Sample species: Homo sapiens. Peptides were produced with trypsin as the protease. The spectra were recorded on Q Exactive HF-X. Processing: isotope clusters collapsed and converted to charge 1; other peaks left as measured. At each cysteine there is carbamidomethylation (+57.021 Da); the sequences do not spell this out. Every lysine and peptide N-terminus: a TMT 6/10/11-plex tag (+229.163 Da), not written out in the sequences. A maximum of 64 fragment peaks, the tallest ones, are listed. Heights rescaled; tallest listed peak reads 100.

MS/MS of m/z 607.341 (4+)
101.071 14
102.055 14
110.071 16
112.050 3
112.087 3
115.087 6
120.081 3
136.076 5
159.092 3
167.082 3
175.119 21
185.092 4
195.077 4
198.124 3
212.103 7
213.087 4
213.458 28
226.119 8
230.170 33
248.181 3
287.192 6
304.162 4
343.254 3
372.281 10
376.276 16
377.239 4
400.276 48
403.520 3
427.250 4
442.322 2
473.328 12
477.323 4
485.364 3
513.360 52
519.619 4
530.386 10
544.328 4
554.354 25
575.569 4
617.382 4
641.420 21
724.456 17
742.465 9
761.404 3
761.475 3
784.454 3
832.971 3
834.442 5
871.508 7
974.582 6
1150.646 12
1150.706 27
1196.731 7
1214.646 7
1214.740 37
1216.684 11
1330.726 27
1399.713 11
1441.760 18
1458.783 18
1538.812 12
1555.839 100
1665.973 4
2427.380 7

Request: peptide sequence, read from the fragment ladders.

For precursor m/z 607.341 and charge 4+: neutral mass 2425.335 Da.

The y ions, taken from the C-terminus, build up from water plus a proton (19.018):
y1 175.119: +156.101 = R
y2 304.162: +129.043 = E
y(n) 974.582: +670.420 = a stretch that the mass alone does not identify
y(n) 1216.684: +242.102 = a gap consistent with N + Q
y(n) 1330.726: +114.042 = N
y(n) 1458.783: +128.057 = Q
y(n) 1555.839: +97.056 = P
From the last y ion to the whole peptide (MH+): 870.50 = a stretch that the mass alone does not identify

b series | from N-terminus | start H+ (1.007):
b1 287.192: +286.185 = G with the terminal +229.16
b2 400.276: +113.084 = L/I
b3 513.360: +113.084 = L/I
b4 641.420: +128.060 = Q
b5 742.465: +101.045 = T
b6 871.508: +129.043 = E

From these steps alone: GLLQTEPQN[242.102][670.420]ER. Read L as L or I.

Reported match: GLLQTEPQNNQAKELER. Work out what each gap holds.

242.102 Da is NQ, whose residues add up to 242.102.
670.420 Da is AK(tmt)EL, whose residues add up to 670.422.
Peptide mass: 2425.333 Da (calculated).

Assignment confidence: 0.99
Peak assignments: 1555.839 y11; 513.360 b3; 400.276 b2; 230.170 tag ion; 1330.726 y9; 641.420 b4; 175.119 y1; 1441.760 y10-NH3; 1458.783 y10; 724.456 b5-H2O; 102.055 imm E; 101.071 imm Q; 1538.812 y11-NH3; 1216.684 y8; 372.281 a2; 742.465 b5; 226.119 internal PQ; 871.508 b6; 287.192 b1; 974.582 y6; 304.162 y2; 112.087 imm R-NH3; 485.364 a3; 198.124 internal PQ-CO